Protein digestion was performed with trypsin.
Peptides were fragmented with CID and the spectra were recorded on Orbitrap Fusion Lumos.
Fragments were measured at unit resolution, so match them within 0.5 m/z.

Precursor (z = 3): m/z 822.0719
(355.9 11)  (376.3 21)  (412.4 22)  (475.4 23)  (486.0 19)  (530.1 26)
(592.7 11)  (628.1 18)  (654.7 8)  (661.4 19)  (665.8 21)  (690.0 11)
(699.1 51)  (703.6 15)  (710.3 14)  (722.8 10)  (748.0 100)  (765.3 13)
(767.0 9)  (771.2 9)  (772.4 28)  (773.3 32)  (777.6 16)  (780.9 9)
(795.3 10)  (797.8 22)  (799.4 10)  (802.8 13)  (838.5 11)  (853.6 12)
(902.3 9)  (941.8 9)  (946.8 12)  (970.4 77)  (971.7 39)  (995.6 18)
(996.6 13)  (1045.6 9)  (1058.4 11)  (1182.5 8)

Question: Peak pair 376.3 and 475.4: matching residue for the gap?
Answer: Gap: 99.1 | Match: valine (V) | Residue mass: 99.1

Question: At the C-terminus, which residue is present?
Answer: K, lysine.

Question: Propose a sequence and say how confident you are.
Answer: [TMT6plex]-HSQQLFPDGS[Phospho]PGDQWVK[TMT6plex] (prob. 0.99)

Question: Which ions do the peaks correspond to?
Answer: 376.3 y1 | 475.4 y2 | 661.4 y3 | 1058.4 y7 | 748.0 y11++ | 941.8 y14++ | 710.3 b4 | 355.9 b4++ | 412.4 b5++ | 970.4 b6 | 486.0 b6++ | 1182.5 b8 | 780.9 b12++ | 838.5 b13++ | 902.3 b14++ | 995.6 b15++ | 654.7 b10-H3PO4++ | 853.6 b14-H3PO4++ | 699.1 y10++ or y11-H3PO4++ | 703.6 b11-H3PO4++ or b10++

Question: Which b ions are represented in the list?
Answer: b4, b5, b6, b8, b12, b13, b14 and b15.